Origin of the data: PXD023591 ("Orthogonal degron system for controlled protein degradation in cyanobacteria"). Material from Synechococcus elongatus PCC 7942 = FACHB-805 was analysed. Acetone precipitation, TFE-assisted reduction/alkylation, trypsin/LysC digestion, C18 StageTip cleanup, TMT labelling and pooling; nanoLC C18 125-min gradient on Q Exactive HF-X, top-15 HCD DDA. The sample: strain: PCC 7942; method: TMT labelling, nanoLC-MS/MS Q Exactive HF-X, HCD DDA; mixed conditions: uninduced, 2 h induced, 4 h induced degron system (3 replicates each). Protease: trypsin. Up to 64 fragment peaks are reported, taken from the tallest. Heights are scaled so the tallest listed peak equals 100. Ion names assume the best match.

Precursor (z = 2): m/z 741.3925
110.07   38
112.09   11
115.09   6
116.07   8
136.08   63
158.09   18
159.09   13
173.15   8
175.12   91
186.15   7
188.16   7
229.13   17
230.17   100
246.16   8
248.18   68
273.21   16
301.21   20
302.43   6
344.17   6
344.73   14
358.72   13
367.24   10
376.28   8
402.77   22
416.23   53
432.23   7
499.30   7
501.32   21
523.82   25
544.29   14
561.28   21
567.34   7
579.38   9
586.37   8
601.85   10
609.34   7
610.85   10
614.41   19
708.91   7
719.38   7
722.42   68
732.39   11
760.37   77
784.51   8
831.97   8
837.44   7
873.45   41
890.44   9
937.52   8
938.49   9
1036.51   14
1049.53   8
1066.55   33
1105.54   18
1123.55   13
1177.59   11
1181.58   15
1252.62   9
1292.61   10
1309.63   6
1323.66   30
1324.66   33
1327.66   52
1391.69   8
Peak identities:
ion	m/z
imm(R-NH3)	112.09
imm(Y)	136.08
y1-NH3	158.09
y1	175.12
y2-NH3	229.13
cleaved tag	230.17
y2	246.16
a1	273.21
b1	301.21
b2	416.23
b3	544.29
y5	609.34
y6	722.42
prec-H2O^2+	732.39
b5	760.37
y7	837.44
b6	873.45
y8	938.49
b7	1036.51
y9-NH3	1049.53
y9	1066.55
b8-H2O	1105.54
b8	1123.55
y10	1181.58
Peptide candidates:
  [+229.1629]-ADQTDLYSLAR | 99%
Molecular formula: C61[13C]4H105N16[15N]O22 | Monoisotopic mass: 1480.7725 Da | Backbone bonds with an ion: 10 of 10 | Observed mass: 1480.770 Da
Looks chimeric with: [+229.1629]-LRPHVVDSSLTIDEAWR, charge 3, m/z 741.74; its peaks: y3 432.23, y4 561.28, y7 890.44, y10 1177.59, y11 1292.61, y12 1391.69